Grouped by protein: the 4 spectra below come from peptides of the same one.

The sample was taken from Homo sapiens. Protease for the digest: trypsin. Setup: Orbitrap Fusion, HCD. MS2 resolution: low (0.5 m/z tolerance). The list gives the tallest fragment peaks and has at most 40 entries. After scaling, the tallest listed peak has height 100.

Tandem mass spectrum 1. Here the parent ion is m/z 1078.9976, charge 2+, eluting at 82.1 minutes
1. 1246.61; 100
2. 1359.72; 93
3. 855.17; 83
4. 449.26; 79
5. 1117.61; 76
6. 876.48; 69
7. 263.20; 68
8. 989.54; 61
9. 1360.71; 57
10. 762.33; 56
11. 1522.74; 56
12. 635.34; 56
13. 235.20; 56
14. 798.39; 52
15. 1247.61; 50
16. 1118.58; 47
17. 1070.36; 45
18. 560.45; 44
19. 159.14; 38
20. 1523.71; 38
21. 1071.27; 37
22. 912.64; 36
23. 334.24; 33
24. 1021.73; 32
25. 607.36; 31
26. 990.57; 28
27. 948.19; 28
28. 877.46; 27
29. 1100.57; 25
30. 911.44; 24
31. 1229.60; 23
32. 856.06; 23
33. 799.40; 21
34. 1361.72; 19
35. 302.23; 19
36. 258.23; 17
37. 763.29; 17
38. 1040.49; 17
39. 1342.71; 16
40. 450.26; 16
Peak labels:
560.45 y4
876.48 y7
989.54 y8
1117.61 y9
1246.61 y10
1359.72 y11
1522.74 y12
855.17 y13++
912.64 y14++
948.19 y15++
1021.73 y16++
263.20 b2
334.24 b3
449.26 b4
635.34 b5
798.39 b6
911.44 b7
1040.49 b8
258.23 y2-NH3
1100.57 y9-NH3
1229.60 y10-NH3
1342.71 y11-NH3
235.20 a2
762.33 y6 or y12++
1070.36 p-H2O++
159.14 immonium W
450.26 b4 isotope
799.40 b6 isotope
877.46 y7 isotope
990.57 y8 isotope
1118.58 y9 isotope
1247.61 y10 isotope
1360.71 y11 isotope
1523.71 y12 isotope
Candidate sequences:
1. DFADWYLEQLNSDREQK (secure, 99%)

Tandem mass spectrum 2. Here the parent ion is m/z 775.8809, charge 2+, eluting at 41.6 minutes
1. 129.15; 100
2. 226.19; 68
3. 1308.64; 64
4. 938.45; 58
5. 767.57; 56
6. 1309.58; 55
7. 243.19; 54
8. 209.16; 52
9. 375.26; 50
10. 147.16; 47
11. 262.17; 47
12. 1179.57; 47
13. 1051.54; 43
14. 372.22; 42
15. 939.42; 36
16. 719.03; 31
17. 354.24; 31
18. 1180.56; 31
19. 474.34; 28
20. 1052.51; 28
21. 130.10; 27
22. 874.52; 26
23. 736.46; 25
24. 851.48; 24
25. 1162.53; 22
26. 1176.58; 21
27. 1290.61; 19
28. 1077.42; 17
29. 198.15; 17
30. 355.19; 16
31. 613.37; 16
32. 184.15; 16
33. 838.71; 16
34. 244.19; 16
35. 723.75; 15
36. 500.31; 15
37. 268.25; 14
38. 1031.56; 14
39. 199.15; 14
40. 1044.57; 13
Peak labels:
147.16 y1
262.17 y2
375.26 y3
474.34 y4
736.46 y6
851.48 y7
938.45 y8
1051.54 y9
1179.57 y10
1308.64 y11
719.03 y12++
243.19 b2
372.22 b3
500.31 b4
613.37 b5
1077.42 b9
1176.58 b10
129.15 y1-H2O
1162.53 y10-NH3
1290.61 y11-H2O
226.19 b2-NH3
354.24 b3-H2O
939.42 y8 isotope
1052.51 y9 isotope
1180.56 y10 isotope
1309.58 y11 isotope
Candidate sequences:
1. NKEQLSDMMVLDK (secure, 99%)

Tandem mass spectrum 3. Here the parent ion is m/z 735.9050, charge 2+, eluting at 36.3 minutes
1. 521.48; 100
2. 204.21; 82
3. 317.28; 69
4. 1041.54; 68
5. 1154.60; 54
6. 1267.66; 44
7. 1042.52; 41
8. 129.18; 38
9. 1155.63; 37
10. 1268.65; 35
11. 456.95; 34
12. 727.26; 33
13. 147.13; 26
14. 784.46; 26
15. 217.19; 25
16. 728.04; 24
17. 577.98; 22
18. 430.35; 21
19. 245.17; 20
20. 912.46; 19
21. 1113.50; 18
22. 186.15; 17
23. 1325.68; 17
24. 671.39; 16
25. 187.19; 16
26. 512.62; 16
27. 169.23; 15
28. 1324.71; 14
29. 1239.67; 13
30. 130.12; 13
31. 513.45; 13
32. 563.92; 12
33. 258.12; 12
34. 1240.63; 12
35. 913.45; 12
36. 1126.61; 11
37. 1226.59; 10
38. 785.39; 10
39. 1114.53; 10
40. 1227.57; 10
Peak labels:
147.13 y1
204.21 y2
317.28 y3
430.35 y4
671.39 b7
784.46 b8
912.46 b9
456.95 b9++
1041.54 b10
521.48 b10++
1154.60 b11
577.98 b11++
1267.66 b12
1324.71 b13
129.18 y1-H2O
186.15 y2-H2O
1239.67 a12
1126.61 y11-NH3 or a11
727.26 p-H2O++
785.39 b8 isotope
913.45 b9 isotope
1042.52 b10 isotope
1155.63 b11 isotope
1268.65 b12 isotope
Candidate sequences:
1. NGRGQSALQEILGK (secure, 99%)

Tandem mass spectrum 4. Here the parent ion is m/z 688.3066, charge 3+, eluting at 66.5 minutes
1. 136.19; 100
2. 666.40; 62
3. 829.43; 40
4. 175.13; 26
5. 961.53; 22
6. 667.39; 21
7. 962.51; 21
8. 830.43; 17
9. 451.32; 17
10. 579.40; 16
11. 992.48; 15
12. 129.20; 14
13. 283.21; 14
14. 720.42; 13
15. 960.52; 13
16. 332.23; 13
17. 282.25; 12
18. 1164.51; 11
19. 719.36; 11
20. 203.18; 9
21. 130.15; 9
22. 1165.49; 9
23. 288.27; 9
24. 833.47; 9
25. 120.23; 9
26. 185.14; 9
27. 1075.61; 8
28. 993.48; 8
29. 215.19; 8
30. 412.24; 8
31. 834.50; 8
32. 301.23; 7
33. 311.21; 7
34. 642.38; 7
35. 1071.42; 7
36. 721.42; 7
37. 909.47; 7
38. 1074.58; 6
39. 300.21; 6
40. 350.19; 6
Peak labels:
175.13 y1
288.27 y2
451.32 y3
579.40 y4
666.40 y5
829.43 y6
992.48 y7
1164.51 y9
203.18 b2
350.19 b3
642.38 b5
1071.42 b9
185.14 b2-H2O
332.23 b3-H2O
120.23 immonium F
136.19 immonium Y
667.39 y5 isotope
830.43 y6 isotope
993.48 y7 isotope
1165.49 y9 isotope
Candidate sequences:
1. TTFYEEQGDYYSQYIR (secure, 99%)

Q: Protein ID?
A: Ras GTPase-activating-like protein IQGAP3 (IQGAP3, Q86VI3).